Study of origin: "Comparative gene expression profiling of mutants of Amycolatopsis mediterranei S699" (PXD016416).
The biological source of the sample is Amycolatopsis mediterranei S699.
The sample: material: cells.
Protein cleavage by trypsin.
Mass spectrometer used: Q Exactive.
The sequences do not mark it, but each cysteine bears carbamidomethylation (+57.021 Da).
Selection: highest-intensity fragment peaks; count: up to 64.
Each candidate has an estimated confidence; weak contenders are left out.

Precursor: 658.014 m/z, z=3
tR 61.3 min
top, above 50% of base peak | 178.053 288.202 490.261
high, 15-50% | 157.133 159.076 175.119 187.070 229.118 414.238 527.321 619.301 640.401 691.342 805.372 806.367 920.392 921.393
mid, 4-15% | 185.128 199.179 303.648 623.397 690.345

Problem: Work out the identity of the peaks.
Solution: y1 175.119, y2 288.202, y4 490.261, y5 619.301, y6 690.345, y7 805.372, y8 920.392, b4 414.238, b5 527.321, b6 640.401, int(DA-CO) 159.076, int(DA) 187.070, int(LD) 229.118

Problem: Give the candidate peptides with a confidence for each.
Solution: ITAQLLLLDADDAESDIR [confident]

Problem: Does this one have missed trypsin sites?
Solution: No site was missed.

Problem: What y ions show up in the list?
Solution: y1, y2, y4, y5, y6, y7 and y8.